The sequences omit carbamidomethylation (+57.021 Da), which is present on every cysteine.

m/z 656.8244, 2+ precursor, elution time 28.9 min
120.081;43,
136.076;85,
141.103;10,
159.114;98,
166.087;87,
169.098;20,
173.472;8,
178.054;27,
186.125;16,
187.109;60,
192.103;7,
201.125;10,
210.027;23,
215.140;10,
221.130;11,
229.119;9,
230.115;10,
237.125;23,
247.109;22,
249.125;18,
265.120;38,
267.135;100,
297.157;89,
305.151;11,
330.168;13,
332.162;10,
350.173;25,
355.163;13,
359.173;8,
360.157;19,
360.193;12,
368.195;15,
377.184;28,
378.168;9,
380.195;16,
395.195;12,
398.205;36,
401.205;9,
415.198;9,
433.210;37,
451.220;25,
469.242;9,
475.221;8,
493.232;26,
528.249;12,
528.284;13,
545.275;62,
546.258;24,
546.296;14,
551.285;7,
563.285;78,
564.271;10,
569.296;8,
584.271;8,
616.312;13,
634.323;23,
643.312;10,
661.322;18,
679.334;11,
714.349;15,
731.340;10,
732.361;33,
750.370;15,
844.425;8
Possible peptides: {"SVYTLDAPAQTF": "99%"}
Modified residues: none
Calculated mass: 1311.6347 Da
Mass error: -0.3 ppm
Matched intensity: 82%
Backbone bonds with an ion: 8 of 11
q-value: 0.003
Fragment ions:
  166.087 y1
  267.135 y2
  395.195 y3
  563.285 y5
  634.323 y6
  187.109 b2
  350.173 b3
  451.220 b4
  679.334 b6
  750.370 b7
  249.125 y2-H2O
  377.184 y3-H2O
  378.168 y3-NH3
  545.275 y5-H2O
  546.258 y5-NH3
  616.312 y6-H2O
  731.340 y7-H2O
  844.425 y8-H2O
  169.098 b2-H2O
  332.162 b3-H2O
  433.210 b4-H2O
  546.296 b5-H2O
  661.322 b6-H2O
  732.361 b7-H2O
  159.114 a2
  201.125 int LD-CO
  215.140 int TL
  229.119 int LD
  230.115 int QT
  237.125 int YT-CO
  247.109 int YT-H2O
  265.120 int YT
  297.157 int PAQ
  330.168 int TLD
  355.163 int DAPA
  368.195 int APAQ
  398.205 int PAQT
  401.205 int TLDA
  493.232 int YTLD
  120.081 Imm-F
  136.076 Imm-Y

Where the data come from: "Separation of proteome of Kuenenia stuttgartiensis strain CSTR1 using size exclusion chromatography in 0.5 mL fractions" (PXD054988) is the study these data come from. Taxon: Candidatus Kuenenia stuttgartensis. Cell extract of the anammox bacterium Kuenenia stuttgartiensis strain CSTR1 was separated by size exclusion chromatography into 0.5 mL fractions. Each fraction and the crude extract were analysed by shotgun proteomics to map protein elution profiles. Sample conditions: run type: fraction series; strain: CSTR1; material: cell extract; extract: size exclusion fraction F3 (0.5 mL); fraction: F3. The protease used was trypsin. Instrument = Orbitrap Fusion; fragmentation = HCD.